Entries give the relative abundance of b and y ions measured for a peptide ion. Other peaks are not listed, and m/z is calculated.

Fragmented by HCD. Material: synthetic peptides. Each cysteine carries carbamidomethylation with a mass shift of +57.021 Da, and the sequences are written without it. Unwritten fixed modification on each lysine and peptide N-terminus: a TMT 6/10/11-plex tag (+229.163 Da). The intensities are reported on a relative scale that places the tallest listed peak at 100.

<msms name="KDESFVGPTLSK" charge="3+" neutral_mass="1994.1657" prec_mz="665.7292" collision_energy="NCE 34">
<mzs>294.218 351.731 376.276 387.750 416.260 459.768 463.308 533.303 576.392 582.845 587.428 611.348 659.874 677.440 702.455 710.398 766.940 774.492 810.456 831.514 918.530 930.582 1065.598 1077.651 1164.667 1221.688 1293.725</mzs>
<intensities>2 41 23 22 24 35 63 100 30 72 2 59 4 20 4 10 3 27 2 51 4 8 10 1 9 6 2</intensities>
<ann>"b1++" "b2++" "y1" "y5++" "y6++" "b4++" "y2" "b5++" "y3" "y9++" "b1" "b7++" "b8++" "y4" "b2" "b9++" "b10++" "y5" "b11++" "y6" "b4" "y7" "b5" "y8" "b6" "b7" "y10"</ann>
</msms>

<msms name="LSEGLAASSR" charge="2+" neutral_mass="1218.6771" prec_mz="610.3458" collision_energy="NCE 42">
<mzs>175.119 246.132 262.151 343.254 349.183 420.220 430.286 491.257 559.329 604.341 616.350 661.363 729.434 790.405 800.472 871.509 877.437 958.541</mzs>
<intensities>100 3 21 60 13 14 26 18 29 7 90 58 76 12 52 23 47 7</intensities>
<ann>"y1" "y5++" "y2" "b1" "y3" "y4" "b2" "y5" "b3" "y6" "b4" "y7" "b5" "y8" "b6" "b7" "y9" "b8"</ann>
</msms>

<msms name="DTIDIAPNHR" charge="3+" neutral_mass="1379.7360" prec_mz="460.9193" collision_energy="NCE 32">
<mzs>175.119 262.140 297.659 312.178 345.197 426.221 446.245 523.274 559.329 594.311 674.356 707.395 787.440 822.422 858.477</mzs>
<intensities>6 11 3 3 3 7 14 60 9 17 100 5 18 4 4</intensities>
<ann>"y1" "y4++" "y5++" "y2" "b1" "y3" "b2" "y4" "b3" "y5" "b4" "y6" "b5" "y7" "b6"</ann>
</msms>